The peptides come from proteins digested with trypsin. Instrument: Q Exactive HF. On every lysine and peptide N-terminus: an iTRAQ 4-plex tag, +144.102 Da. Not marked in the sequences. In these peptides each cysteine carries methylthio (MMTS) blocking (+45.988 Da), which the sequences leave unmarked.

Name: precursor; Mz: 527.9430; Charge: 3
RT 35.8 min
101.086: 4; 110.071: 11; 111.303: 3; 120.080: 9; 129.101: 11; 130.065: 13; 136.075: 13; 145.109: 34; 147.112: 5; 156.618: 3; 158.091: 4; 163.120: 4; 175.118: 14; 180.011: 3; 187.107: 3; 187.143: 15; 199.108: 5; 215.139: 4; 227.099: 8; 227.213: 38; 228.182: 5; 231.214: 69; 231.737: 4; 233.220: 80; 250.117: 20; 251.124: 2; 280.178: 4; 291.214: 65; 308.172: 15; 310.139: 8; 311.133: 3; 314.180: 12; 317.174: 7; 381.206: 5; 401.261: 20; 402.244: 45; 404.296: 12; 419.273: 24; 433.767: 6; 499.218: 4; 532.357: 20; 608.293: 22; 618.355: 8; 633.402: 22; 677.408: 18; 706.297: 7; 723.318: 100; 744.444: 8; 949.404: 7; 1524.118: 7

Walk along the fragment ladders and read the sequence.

Neutral precursor mass: 1580.807 Da, from m/z 527.9430 at charge 3+.

y ladder, starting at 19.018 for water plus a proton, read from the C-terminus:
y1 291.214: +272.196 = K(+144.10)
y2 419.273: +128.059 = Q
y3 532.357: +113.084 = L/I
y4 633.402: +101.045 = T
Final y -> MH+: 948.41 = an unassigned stretch

b series, read from the N-terminus, beginning at a proton (1.007):
b1 308.172: +307.165 = Y with the terminal +144.10
b3 608.293: +300.121 = a gap that fits H + Y, or N + W (order open)
b4 723.318: +115.025 = D
b6 949.404: +226.086 = a gap that fits E + P (order open)

That gives Y[300.121 Da]D[226.086 Da]TLQK; these steps do not settle the rest. Each L may be isoleucine.

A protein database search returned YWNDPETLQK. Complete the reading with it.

- WN: calculated 300.122, observed 300.121
- PE: calculated 226.095, observed 226.086
The whole peptide comes to 1580.808 Da, against 1580.807 measured.

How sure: 99%
Identified fragments: b4 at 723.32, y1 at 291.21, y2-NH3 at 402.24, tag ion at 145.11, y2 at 419.27, b3 at 608.29, y4 at 633.40, y3 at 532.36, y2-H2O at 401.26, b1 at 308.17, internal TL-CO at 187.14, imm(Y) at 136.08, y5-H2O at 744.44, b6 at 949.40, b4-NH3 at 706.30, a1 at 280.18, internal TL at 215.14